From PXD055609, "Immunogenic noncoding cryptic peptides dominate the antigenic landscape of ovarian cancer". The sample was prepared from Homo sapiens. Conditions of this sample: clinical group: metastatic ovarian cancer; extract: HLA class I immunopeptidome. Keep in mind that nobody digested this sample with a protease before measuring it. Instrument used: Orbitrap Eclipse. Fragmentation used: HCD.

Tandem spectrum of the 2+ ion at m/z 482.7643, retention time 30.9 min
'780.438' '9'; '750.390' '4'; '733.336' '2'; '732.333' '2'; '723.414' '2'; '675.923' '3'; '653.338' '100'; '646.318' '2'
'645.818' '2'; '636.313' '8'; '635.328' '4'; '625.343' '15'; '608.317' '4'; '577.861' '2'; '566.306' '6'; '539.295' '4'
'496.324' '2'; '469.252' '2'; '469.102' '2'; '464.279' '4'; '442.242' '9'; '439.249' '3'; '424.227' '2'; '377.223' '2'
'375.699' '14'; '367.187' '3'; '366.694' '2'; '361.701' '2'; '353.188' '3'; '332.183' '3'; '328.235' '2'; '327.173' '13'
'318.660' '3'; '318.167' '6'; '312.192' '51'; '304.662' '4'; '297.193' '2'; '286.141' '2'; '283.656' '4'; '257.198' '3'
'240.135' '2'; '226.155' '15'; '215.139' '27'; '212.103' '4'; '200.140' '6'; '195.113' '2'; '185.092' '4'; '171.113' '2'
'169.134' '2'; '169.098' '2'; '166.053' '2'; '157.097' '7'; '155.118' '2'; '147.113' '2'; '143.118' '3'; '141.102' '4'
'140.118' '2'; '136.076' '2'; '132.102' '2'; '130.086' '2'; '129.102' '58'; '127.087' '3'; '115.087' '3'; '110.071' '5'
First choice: SPTRPNPPV [99%]
Modifications: none
Formula: C42H69N13O13
Calculated mass: 963.5138 Da
Error: +0.3 ppm
Cleavages seen: 8 of 8
Protein match: Dihydropyrimidinase-related protein 3 (DPYSL3, Q14195)
Protein positions: 522-530
Measured neutral mass: 963.514 Da
Order taken from the database: none
Annotated peaks: 215.139: y2, 312.192: y3, 780.438: y7, 439.249: y8++, 185.092: b2, 286.141: b3, 442.242: b4, 539.295: b5, 653.338: b6, 327.173: b6++, 750.390: b7, 375.699: b7++, 424.227: b8++, 635.328: b6-H2O, 636.313: b6-NH3, 318.167: b6-H2O++, 318.660: b6-NH3++, 366.694: b7-H2O++, 367.187: b7-NH3++, 157.097: a2, 625.343: a6, 195.113: internal PP, 212.103: internal PN, 469.252: internal TRPN, 566.306: internal PTRPN